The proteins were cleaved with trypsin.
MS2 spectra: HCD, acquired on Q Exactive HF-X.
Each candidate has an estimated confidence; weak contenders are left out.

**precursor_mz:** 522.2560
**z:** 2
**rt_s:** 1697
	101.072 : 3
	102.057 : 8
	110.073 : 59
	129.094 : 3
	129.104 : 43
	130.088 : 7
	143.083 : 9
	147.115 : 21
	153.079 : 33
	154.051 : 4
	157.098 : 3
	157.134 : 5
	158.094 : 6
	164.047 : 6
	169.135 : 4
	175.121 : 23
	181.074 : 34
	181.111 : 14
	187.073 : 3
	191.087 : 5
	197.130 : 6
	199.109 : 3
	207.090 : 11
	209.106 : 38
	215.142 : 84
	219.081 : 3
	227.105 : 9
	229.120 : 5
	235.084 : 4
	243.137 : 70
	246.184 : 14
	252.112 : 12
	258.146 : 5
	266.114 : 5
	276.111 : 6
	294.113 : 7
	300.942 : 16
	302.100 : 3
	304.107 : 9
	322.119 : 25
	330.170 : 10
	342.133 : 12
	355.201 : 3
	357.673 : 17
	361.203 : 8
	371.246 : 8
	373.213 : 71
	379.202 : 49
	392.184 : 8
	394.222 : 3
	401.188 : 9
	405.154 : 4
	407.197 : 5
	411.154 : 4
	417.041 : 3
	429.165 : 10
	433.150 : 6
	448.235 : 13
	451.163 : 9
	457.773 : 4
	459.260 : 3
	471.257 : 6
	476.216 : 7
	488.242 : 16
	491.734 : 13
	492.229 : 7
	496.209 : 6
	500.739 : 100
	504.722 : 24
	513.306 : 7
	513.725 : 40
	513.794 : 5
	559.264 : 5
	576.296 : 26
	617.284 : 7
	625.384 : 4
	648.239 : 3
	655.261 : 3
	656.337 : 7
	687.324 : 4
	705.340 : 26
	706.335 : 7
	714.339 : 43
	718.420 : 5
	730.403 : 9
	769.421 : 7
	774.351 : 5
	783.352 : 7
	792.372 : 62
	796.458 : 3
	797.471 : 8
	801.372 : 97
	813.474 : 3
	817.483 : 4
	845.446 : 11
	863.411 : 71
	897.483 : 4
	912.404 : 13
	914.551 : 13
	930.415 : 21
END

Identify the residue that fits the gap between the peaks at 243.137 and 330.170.
Between the peaks lies a gap of 87.033, matching serine (S), for which the residue mass is 87.032.

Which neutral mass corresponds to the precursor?
Result 1042.497 Da; calc: (m/z − 1.00728) × 2.

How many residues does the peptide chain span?
It has 9 residues.

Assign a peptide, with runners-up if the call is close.
IESPEDPEK
Posterior probability: 99%

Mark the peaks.
imm E 102.057, y(1)-H2O+ 129.104, y(1)-NH3+ 130.088, y(1)+ 147.115, a(2)+ 215.142, b(2)+ 243.137, y(2)-H2O+ 258.146, b(3)+ 330.170, int PED 342.133, y(3)-H2O+ 355.201, y(6)++ 357.673, y(3)+ 373.213, y(7)-H2O++ 392.184, y(7)++ 401.188, int SPED 429.165, y(4)+ 488.242, y(5)+ 617.284, y(6)+ 714.339, y(7)+ 801.372, y(8)-H2O+ 912.404, y(8)+ 930.415

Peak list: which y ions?
y1, y3, y4, y5, y6, y7 and y8.

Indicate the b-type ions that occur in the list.
b2 and b3.

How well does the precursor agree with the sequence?
A theoretical m/z of 522.2482 puts the error at +14.9 ppm.